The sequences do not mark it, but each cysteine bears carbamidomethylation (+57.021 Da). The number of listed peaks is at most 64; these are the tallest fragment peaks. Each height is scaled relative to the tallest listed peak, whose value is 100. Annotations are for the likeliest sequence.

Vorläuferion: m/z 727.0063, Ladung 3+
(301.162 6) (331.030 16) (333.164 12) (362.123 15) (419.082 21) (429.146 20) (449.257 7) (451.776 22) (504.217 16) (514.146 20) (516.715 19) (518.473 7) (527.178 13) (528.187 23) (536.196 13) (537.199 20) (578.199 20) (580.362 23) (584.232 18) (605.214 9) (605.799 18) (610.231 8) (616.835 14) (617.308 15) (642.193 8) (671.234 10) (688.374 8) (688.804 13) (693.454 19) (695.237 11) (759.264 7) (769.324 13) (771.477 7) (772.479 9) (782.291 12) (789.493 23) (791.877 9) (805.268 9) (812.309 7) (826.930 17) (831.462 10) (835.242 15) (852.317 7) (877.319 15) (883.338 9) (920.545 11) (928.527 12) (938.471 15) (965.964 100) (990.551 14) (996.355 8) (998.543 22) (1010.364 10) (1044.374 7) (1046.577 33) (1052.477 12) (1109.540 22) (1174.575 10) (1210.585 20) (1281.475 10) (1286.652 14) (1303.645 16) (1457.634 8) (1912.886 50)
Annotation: y6 = 789.493; y10++ = 616.835; y14++ = 826.930; y16++ = 965.964; b4 = 527.178; b6 = 805.268; y3-NH3 = 449.257; y6-NH3 = 772.479; y11-NH3 = 1286.652; y16-H2O = 1912.886; b7-CH4SO = 812.309; b9-NH3 = 1044.374
Shortlist:
- TM[+15.9949]YDDYAANAEEPIIYKR - 0.90
Formula: C96H143N23O33S
Calculated mass: 2177.9939 Da
Intensity explained: 27%
Cleavages seen: 5 of 17
Protein match: Mitochondrial NADH:ubiquinone oxidoreductase 16 kDa subunit (CHLRE_08g378050v5, Q6QAY0)
Position in protein: 48-65
Observed mass: 2177.997 Da
Residues whose order the peaks leave open: T1-M2, Y3-D4, D5-Y6, N9-E12, P13-R18

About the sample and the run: Species: Chlamydomonas reinhardtii. The study asks how mitochondrial complex I, including the ferredoxin bridge and carbonic anhydrase domain, is assembled in Chlamydomonas reinhardtii, focusing on the assembly factor NDUFAF3. Mitochondria from a strain with C-terminally 3xFLAG-tagged NDUFAF3 were used for anti-FLAG immunoprecipitations, compared with wild-type mitochondria. Protein G immunoprecipitations with or without TYKY antibodies were also run, and interacting proteins were identified by mass spectrometry. Recorded for this sample: material: purified mitochondria; extract: immunoprecipitation eluate. The digestion used trypsin. Instrument of acquisition: Q Exactive.